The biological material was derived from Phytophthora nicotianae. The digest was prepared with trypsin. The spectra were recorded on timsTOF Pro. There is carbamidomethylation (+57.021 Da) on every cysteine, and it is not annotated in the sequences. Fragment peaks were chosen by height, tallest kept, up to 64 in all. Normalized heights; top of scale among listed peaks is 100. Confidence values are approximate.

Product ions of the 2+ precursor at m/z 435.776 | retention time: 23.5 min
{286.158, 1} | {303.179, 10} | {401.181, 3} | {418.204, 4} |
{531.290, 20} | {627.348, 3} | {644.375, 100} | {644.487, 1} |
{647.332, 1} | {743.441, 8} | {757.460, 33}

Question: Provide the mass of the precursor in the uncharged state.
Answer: (m/z − 1.00728) × 2 = 869.537 Da.

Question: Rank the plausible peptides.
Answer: IILLDQR [near certain]

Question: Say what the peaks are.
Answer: y2 at 303.179, y3-NH3 at 401.181, y3 at 418.204, y4 at 531.290, y5-NH3 at 627.348, y5 at 644.375, y6 at 757.460

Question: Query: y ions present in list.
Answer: y2, y3, y4, y5 and y6.

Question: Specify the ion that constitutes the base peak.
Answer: m/z: 644.375 | Ion: y5 | Description: the last 5 residues (LLDQR), charge 1+

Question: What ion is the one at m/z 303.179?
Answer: Ion y2 is the peak at m/z 303.179: the last 2 residues (QR), charge 1+.